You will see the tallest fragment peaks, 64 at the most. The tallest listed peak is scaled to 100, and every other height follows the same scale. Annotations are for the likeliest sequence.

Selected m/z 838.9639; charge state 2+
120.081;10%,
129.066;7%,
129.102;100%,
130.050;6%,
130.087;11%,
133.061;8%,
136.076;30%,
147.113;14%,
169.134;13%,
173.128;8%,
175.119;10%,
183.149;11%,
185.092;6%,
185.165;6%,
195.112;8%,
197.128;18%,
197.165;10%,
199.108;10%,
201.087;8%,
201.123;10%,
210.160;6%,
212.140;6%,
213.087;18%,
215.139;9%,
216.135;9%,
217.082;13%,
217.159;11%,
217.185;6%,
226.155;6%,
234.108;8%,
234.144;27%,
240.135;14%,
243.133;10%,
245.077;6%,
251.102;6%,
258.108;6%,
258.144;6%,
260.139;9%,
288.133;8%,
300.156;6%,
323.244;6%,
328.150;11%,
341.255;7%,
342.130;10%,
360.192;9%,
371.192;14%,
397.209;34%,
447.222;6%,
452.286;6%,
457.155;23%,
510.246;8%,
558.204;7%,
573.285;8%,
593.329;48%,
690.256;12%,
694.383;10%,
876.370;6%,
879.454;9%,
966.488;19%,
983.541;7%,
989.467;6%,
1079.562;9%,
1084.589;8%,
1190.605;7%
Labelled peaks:
- y(1) +K, 147.113
- y(2) +S, 234.144
- y(3) +Y, 397.209
- y(5) +PV, 593.329
- y(6) +T, 694.383
- y(8) +GQ, 879.454
- y(9) +S, 966.488
- y(10) +L, 1079.562
- b(3) +KVL, 341.255
- b(9), 983.541
- b(10) +T, 1084.589
- y(1)-18, 129.102
- y(1)-17, 130.087
- y(2)-18, 216.135
- y(11)-17, 1190.605
- b(2)-18, 210.160
- b(3)-18, 323.244
- b(4)-18, 452.286
- LSG-18 internal, 240.135
- LSG internal, 258.144
- PVY internal, 360.192
- LEQ internal, 371.192
- PVYS internal, 447.222
- Y immonium, 136.076
Peptide: KVLEQLSGQTPVYSK
Confidence in the match: firm, 99%
Modifications: none
Formula: C75H125N19O24
Order taken from the database: K1-L3, E4-Q5, G8-Q9, P11-V12

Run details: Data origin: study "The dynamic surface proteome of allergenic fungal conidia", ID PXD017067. Conditions of this sample: organism: Alternaria alternata; material: resting conidia. Enzyme: trypsin. MS used: Q Exactive.